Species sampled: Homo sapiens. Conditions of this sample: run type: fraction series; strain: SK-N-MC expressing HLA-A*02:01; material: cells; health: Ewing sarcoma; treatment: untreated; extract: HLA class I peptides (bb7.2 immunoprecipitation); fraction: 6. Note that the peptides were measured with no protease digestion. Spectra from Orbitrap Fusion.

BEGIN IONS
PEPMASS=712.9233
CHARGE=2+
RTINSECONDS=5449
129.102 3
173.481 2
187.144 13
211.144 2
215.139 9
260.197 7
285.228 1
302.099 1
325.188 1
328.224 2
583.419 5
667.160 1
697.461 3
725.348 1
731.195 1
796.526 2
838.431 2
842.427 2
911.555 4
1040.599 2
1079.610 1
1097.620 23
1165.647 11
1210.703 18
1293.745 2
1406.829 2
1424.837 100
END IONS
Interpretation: TLIGEDVNPLIKL
ID confidence: almost certain, 99%
Modified residues: none; Formula: C65H113N15O20; Monoisotopic mass: 1423.8286 Da; Mass error: +2.4 ppm; Intensity explained: 94%; Bonds covered: 9 of 12; Species: Homo sapiens; Observed mass: 1423.832 Da
Identified fragments:
y2 260.197
y5 583.419
y6 697.461
y7 796.526
y8 911.555
y9 1040.599
y10 1097.620
y11 1210.703
b2 215.139
b3 328.224
b8 842.427
b11 1165.647
b12 1293.745
y10-H2O 1079.610
a2 187.144
prec 1424.837
internal-PL 211.144
internal-GED 302.099
internal-NPL 325.188